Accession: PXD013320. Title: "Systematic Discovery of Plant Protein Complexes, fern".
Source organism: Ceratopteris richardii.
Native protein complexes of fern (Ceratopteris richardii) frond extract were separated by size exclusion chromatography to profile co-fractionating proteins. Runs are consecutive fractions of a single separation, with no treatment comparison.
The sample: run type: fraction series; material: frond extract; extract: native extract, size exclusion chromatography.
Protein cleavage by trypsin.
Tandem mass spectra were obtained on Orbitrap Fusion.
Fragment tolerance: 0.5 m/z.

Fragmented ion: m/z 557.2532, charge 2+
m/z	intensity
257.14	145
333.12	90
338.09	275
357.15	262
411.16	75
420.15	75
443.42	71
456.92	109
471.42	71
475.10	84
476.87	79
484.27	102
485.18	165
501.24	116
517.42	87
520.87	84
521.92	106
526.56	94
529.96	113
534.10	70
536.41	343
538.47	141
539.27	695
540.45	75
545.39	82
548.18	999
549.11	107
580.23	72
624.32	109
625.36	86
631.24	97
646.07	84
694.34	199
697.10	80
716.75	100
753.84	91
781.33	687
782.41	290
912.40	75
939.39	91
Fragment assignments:
338.09  y2
580.23  y4
694.34  y5
781.33  y6
912.40  y7
456.92  y7(2+)
485.18  y8(2+)
333.12  b4
420.15  b5
534.10  b6
939.39  b9
548.18  parent-H2O(2+)
782.41  y6 M+1
Likeliest peptide: SGGMSNELYR (very strong, 99%)
Formula: C45H72N14O17S | Calculated mass: 1112.4921 Da | Error: -0.2 ppm | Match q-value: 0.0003 | Neutral mass: 1112.492 Da